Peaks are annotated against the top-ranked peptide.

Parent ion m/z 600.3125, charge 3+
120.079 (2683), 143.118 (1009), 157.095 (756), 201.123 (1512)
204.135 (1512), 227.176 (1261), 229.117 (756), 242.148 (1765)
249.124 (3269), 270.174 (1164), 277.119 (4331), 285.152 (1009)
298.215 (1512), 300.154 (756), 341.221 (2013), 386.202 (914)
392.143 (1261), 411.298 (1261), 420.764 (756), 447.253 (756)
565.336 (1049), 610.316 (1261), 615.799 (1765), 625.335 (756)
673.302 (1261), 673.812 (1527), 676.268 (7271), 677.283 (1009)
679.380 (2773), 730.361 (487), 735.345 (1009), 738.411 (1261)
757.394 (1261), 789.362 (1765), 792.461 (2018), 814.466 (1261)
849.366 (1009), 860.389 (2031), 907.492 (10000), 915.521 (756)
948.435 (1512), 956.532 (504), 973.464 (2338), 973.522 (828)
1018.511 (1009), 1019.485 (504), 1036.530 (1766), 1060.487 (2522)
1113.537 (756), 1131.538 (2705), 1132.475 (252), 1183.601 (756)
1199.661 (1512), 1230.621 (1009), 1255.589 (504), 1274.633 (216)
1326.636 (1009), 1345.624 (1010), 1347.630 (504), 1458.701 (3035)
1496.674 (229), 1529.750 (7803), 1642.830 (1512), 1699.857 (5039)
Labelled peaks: 120.08 imm F; 157.10 b(2); 204.14 y(2); 242.15 GIA internal; 298.22 IAL internal; 300.15 ALD internal; 341.22 b(4); 447.25 y(4); 610.32 y(5); 615.80 y(11)(2+); 757.39 y(6); 973.46 y(8); 1060.49 y(9); 1113.54 y(10)-H2O; 1131.54 y(10); 1230.62 y(11); 1345.62 y(12); 1458.70 y(13); 1529.75 y(14); 1642.83 y(15); 1699.86 y(16)
Peptide call: VGIALDVASSEFYKDGK 0.99
Mods: none
Chemical formula: C81H127N19O27
Calculated mass: 1797.9149 Da
Mass error: +0.4 ppm
Intensity explained: 40%
Cleavages seen: 13 of 16
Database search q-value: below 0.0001
Residues whose order the peaks leave open: S10-E11, K14-D15, G16-K17

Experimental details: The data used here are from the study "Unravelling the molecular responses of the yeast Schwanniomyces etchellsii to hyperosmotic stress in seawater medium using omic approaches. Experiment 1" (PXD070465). The sample: organism: Schwanniomyces etchellsii; strain: CECT 11406; material: yeast cells. Proteins were digested with trypsin. The instrument in this experiment was TripleTOF 6600+.